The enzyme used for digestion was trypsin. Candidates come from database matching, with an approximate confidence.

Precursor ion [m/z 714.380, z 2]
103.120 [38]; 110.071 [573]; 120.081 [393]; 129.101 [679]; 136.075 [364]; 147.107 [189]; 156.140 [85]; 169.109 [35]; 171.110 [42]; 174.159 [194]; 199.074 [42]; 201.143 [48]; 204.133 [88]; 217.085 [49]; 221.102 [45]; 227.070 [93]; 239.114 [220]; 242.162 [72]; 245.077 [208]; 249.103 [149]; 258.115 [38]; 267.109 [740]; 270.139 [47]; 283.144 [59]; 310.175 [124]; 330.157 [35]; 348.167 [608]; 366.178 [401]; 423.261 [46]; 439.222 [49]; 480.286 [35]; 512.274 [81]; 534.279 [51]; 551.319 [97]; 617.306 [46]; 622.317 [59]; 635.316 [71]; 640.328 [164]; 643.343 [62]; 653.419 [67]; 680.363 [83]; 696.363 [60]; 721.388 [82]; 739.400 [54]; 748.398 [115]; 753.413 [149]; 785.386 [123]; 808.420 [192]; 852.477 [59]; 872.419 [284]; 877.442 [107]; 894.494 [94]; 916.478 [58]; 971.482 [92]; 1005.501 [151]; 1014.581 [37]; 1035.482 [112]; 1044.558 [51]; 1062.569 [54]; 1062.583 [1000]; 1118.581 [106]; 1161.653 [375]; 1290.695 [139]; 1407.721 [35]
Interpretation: HEVPATLEQLYK
Certainty: very strong, 99%
Other possibilities: none close
PTMs: none | Elemental formula: C65H102N16O20 | Intensity explained: 57% | Bonds covered: 9 of 11 | Neutral mass: 1426.745 Da | Residues whose order the peaks leave open: P4-A5, Y11-K12
Ions assigned: y2 310.175; y3 423.261; y4 551.319; y5 680.363; y7 894.494; y9 1062.583; y10 1161.653; y11 1290.695; b2 267.109; b3 366.178; b6 635.316; b7 748.398; b8 877.442; b8^2 439.222; b9 1005.501; b10 1118.581; b3-18 348.167; b6-18 617.306; a2 239.114; internal PATLE 512.274; internal PATLEQ 640.328; imm H 110.071; imm Y 136.075